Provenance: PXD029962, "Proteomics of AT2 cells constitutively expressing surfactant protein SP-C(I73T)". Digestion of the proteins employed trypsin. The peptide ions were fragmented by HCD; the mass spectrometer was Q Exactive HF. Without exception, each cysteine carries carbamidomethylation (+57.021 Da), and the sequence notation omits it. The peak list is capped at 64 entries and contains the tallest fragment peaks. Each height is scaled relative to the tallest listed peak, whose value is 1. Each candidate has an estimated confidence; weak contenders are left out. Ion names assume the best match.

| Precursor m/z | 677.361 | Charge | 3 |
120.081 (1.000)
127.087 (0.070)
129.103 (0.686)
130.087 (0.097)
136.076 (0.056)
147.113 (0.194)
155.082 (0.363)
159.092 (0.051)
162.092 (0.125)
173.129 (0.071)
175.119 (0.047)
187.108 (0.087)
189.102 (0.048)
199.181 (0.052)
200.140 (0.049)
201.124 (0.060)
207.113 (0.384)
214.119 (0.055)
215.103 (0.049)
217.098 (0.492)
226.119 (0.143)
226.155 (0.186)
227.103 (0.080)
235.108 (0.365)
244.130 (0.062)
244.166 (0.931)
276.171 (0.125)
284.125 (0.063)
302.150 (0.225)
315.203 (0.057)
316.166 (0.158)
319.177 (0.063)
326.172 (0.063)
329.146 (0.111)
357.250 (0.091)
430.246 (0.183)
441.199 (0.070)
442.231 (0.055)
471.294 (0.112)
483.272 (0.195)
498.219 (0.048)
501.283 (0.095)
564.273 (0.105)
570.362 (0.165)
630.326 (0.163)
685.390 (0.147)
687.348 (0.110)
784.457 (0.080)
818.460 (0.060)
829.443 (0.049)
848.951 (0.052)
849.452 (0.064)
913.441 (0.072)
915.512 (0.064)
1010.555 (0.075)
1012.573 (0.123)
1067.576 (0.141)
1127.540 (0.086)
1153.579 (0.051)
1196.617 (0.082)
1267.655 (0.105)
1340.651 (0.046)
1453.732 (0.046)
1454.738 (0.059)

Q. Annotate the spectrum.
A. 147.113 = y1 +K, 244.166 = y2 +P, 357.250 = y3 +L, 471.294 = y4 +N, 570.362 = y5 +V, 685.390 = y6 +D, 784.457 = y7 +V, 1010.555 = y9 +PE, 1067.576 = y10 +G, 1196.617 = y11 +E, 1267.655 = y12 +A, 848.951 = y16^2, 235.108 = b2 +FS, 129.103 = y1-H2O, 130.087 = y1-NH3, 226.155 = y2-H2O, 217.098 = b2-H2O, 316.166 = b3-H2O, 207.113 = a2, 127.087 = int(PG-CO), 155.082 = int(PG), 187.108 = int(SV), 200.140 = int(KA), 214.119 = int(VN), 215.103 = int(VD), 227.103 = int(PE), 276.171 = int(FK), 284.125 = int(EGP), 302.150 = int(PGF), 326.172 = int(PEV), 329.146 = int(DVN), 430.246 = int(PGFK), 441.199 = int(PEVD), 442.231 = int(DVNL), 501.283 = int(PGFKA), 630.326 = int(PGFKAE), 120.081 = imm. F, 849.452 = y16^2 M+1

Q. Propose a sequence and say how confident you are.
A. FSVPGFKAEGPEVDVNLPK [almost certain]

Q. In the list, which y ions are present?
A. y1, y2, y3, y4, y5, y6, y7, y9, y10, y11, y12 and y16.

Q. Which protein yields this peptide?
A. AHNAK nucleoprotein (Ahnak, E9Q616), residues 756 to 774.

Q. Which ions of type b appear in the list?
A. b2.